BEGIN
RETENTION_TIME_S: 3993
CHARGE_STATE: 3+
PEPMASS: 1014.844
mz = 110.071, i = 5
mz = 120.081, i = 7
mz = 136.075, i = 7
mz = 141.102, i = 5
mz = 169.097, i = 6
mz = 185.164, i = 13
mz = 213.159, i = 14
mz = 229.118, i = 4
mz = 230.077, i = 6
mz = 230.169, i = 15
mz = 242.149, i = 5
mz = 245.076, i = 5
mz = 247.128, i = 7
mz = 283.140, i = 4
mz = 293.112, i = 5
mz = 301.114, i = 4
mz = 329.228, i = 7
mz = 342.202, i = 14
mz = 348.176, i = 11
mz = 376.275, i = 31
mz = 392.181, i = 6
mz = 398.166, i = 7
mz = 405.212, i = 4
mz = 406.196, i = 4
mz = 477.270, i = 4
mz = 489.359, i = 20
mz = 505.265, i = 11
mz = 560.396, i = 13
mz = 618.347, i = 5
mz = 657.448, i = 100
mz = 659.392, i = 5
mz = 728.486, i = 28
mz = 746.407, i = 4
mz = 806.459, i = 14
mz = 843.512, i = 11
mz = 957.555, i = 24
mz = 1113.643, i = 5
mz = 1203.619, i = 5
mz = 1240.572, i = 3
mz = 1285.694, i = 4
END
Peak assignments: 657.448 y4+, 376.275 y1+, 728.486 y5+, 957.555 y7+, 489.359 y2+, 230.169 intact tag, 213.159 b2+, 342.202 b3+, 560.396 y3+, 185.164 a2+, 843.512 y6+, 505.265 b4+, 136.075 immonium Y, 329.228 y4++, 398.166 internal NDAP, 392.181 internal VEY, 169.097 internal AP, 230.077 internal ND, 293.112 internal EY, 1113.643 y9+, 242.149 internal LQ, 141.102 internal AP-CO, 245.076 internal DE, 618.347 b5+, 1285.694 y11+, 477.270 a4+, 746.407 b6+, 301.114 internal NDA, 229.118 internal VE, 406.196 internal EYL, 405.212 internal YLQ, 1240.572 b10+
Match: IVEYLQSYDEITAMTGDGVNDAPALK[TMT6plex]
Probability correct: 99%
Runners-up: none
Chemical formula: C131[13C]4H213N30[15N]O46S | Share of listed intensity explained: 87% | Bond coverage: 15 of 25 | From protein: Sarcoplasmic/endoplasmic reticulum calcium ATPase 1 (Atp2a1, Q8R429) | Residues: 687-712 | Neutral mass: 3041.510 Da

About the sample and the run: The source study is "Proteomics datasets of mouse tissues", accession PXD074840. Species of origin: Mus musculus. The protease used was trypsin. Spectra were acquired by HCD fragmentation; the instrument was Orbitrap Exploris 240.